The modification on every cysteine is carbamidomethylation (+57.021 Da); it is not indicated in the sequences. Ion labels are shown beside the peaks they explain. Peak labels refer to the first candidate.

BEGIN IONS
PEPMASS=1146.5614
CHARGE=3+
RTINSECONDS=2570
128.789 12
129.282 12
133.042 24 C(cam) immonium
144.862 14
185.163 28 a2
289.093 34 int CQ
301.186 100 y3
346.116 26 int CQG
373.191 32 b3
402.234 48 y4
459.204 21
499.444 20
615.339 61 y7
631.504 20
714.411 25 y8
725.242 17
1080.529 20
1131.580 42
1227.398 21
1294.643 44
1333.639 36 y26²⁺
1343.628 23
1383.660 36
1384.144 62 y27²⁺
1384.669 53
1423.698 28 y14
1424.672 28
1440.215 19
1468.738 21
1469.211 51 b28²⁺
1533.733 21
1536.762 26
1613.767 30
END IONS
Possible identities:
  VICQGITGSQGSFHTQ(deam)QAIEYGTKMVGGVTPGK, 0.30
  VICQGITGSQGSFHTQQ(deam)AIEYGTKMVGGVTPGK, 0.30
  VICQGITGSQ(deam)GSFHTQQAIEYGTKMVGGVTPGK, 0.25
Positional isomers that this scan does not fully resolve.
Observed mass: 3436.662 Da

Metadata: The sample was digested using trypsin. Spectra from LTQ Orbitrap Elite, fragmentation method HCD.